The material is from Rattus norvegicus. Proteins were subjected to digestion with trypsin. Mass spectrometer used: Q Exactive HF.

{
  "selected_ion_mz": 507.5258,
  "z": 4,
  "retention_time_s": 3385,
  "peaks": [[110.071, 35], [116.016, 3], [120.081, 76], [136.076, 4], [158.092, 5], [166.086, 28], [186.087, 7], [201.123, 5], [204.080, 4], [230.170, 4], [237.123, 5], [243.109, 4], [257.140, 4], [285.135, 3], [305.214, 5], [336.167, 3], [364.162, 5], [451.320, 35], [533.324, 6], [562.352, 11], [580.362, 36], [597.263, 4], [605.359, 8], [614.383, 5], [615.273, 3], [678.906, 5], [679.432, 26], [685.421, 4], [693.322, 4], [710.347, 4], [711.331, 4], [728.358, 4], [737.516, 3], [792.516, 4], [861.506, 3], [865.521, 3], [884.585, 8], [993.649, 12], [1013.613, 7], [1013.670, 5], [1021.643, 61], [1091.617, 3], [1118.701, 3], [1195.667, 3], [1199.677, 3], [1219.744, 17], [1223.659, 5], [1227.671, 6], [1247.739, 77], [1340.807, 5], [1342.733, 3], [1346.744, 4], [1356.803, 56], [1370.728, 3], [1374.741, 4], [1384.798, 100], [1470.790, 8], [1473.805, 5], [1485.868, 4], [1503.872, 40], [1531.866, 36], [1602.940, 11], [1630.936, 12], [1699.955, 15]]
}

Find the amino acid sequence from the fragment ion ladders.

Taking the precursor at m/z 507.5258 with its charge of 4+, we get a neutral mass of 2026.074 Da.

Take a proton (1.007) as the start and read the b series from the N-terminus:
b1 737.516: +736.509 = K(+304.21) with the terminal +304.21
b2 884.585: +147.069 = F
b3 1021.643: +137.058 = H
b4 1118.701: +97.058 = P
b5 1247.739: +129.038 = E
b6 1384.798: +137.059 = H
b7 1531.866: +147.068 = F
b8 1630.936: +99.070 = V
How far from the last b ion to MH+ minus water? 378.13 = an unresolved gap

These singly charged ions give only part of the sequence: (+304.21)-K(+304.21)FHPEHFV(378.13 Da).

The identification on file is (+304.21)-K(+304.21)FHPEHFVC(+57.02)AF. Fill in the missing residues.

C(+57.02)AF weighs 378.136, for the gap of 378.13.
Calculated mass 2026.074 Da; observed 2026.074 Da.

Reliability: 0.99
Ions assigned:
ion	m/z
y1	166.086
y2	237.123
b1	737.516
b2	884.585
b3	1021.643
b4	1118.701
b5	1247.739
b6	1384.798
b7	1531.866
b8	1630.936
a3	993.649
a5	1219.744
a6	1356.803
a7	1503.872
a8	1602.940
int. FH-28	257.140
int. FH	285.135
int. HPE	364.162
imm. H	110.071
imm. F	120.081
whole tag	305.214